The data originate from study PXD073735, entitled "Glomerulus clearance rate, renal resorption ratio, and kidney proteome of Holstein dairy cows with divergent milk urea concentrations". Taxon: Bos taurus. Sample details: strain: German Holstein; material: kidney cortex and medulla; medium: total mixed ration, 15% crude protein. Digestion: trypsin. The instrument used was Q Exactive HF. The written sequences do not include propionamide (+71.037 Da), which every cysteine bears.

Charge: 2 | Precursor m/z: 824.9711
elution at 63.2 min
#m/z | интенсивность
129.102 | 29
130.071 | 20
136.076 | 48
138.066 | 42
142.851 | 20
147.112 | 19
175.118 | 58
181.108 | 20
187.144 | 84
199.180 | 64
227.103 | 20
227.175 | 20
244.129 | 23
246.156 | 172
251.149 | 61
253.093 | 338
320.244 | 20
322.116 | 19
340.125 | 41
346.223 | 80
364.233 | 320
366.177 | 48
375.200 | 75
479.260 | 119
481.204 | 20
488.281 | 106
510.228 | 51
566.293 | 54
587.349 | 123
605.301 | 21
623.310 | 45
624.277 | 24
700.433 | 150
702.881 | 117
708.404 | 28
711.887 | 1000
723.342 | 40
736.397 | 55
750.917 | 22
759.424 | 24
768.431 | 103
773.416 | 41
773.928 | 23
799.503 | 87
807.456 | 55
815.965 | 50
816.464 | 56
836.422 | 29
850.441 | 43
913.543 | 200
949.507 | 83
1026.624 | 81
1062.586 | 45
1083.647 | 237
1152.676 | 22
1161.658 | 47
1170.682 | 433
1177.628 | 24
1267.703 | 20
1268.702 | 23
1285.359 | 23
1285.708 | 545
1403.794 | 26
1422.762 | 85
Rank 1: LLHDSGLNVIVLEAR
Assignment confidence: 99%
Mods: none; Elemental formula: C73H125N21O22; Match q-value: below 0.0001; Source protein: Amine oxidase [flavin-containing] B (MAOB, P56560); Location: 22-36; Species: Bos taurus; Measured neutral mass: 1647.928 Da
Labelled peaks:
175.118  y1
246.156  y2
375.200  y3
488.281  y4
587.349  y5
700.433  y6
799.503  y7
913.543  y8
1026.624  y9
1083.647  y10
1170.682  y11
1285.708  y12
1422.762  y13
711.887  y13(2+)
768.431  y14(2+)
227.175  b2
364.233  b3
479.260  b4
566.293  b5
623.310  b6
736.397  b7
850.441  b8
949.507  b9
1062.586  b10
1161.658  b11
1403.794  b13
1152.676  y11-H2O
1267.703  y12-H2O
702.881  y13-H2O(2+)
759.424  y14-H2O(2+)
346.223  b3-H2O
605.301  b6-H2O
199.180  a2
708.404  a7
815.965  parent-H2O(2+)
816.464  parent-NH3(2+)
251.149  int(LH)
253.093  int(HD)
322.116  int(HDS-H2O)
340.125  int(HDS)
366.177  int(LHD)
1268.702  y12-H2O iso1